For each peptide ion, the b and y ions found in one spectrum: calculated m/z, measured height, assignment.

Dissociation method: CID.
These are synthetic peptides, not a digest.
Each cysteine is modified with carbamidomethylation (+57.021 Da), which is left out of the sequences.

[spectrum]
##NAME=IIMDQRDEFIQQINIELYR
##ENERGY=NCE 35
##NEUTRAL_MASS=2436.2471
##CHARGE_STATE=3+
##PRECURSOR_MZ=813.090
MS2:
227.175: 1 "b2" / 338.182: 14 "y2" / 347.200: 1 "y5^2" / 358.216: 1 "b3" / 404.222: 1 "y6^2" / 451.266: 27 "y3" / 460.764: 1 "y7^2" / 473.243: 3 "b4" / 501.240: 1 "b8^2" / 524.793: 6 "y8^2" /
574.774: 19 "b9^2" / 580.309: 75 "y4" / 588.822: 17 "y9^2" / 601.301: 1 "b5" / 631.316: 18 "b10^2" / 645.364: 9 "y10^2" / 693.393: 23 "y5" / 695.345: 36 "b11^2" / 718.898: 6 "y11^2" / 757.403: 5 "b6" /
759.375: 100 "b12^2" / 783.420: 4 "y12^2" / 807.436: 50 "y6" / 840.933: 1 "y13^2" / 872.938: 18 "b14^2" / 918.984: 2 "y14^2" / 920.520: 51 "y7" / 929.480: 62 "b15^2" / 983.013: 5 "y15^2" / 1001.472: 13 "b8" /
1048.579: 42 "y8" / 1132.075: 20 "b18^2" / 1148.541: 31 "b9" / 1162.589: 3 "y18^2" / 1176.637: 27 "y9" / 1261.625: 37 "b10" / 1289.721: 3 "y10" / 1389.683: 8 "b11" / 1436.790: 1 "y11" / 1517.742: 2 "b12" /
1630.826: 1 "b13" / 1857.953: 1 "b15"

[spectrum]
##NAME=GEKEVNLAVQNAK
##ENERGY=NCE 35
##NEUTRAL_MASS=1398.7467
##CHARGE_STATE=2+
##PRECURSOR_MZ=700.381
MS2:
218.150: 2 "y2" / 315.166: 9 "b3" / 329.164: 1 "b6^2" / 332.193: 10 "y3" / 372.224: 1 "y7^2" / 421.224: 1 "b8^2" / 429.246: 1 "y8^2" / 444.209: 27 "b4" / 460.251: 25 "y4" / 543.277: 32 "b5" /
543.301: 32 "y10^2" / 559.320: 40 "y5" / 591.809: 1 "b11^2" / 607.349: 100 "y11^2" / 627.328: 4 "b12^2" / 630.357: 74 "y6" / 657.320: 10 "b6" / 671.870: 3 "y12^2" / 743.441: 39 "y7" / 770.404: 24 "b7" /
841.441: 21 "b8" / 857.484: 100 "y8" / 940.510: 31 "b9" / 956.552: 82 "y9" / 1068.568: 16 "b10" / 1085.595: 61 "y10" / 1182.611: 5 "b11" / 1213.690: 3 "y11" / 1253.648: 7 "b12"

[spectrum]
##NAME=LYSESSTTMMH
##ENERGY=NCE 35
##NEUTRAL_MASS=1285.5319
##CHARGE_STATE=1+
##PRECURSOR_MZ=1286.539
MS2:
418.158: 18 "y3" / 493.229: 5 "b4" / 519.205: 40 "y4" / 580.261: 9 "b5" / 620.253: 26 "y5" / 667.293: 5 "b6" / 707.285: 44 "y6" / 768.341: 7 "b7" / 794.317: 79 "y7" / 869.389: 29 "b8" /
923.360: 34 "y8" / 1000.429: 48 "b9" / 1010.392: 100 "y9" / 1131.470: 72 "b10" / 1173.455: 16 "y10"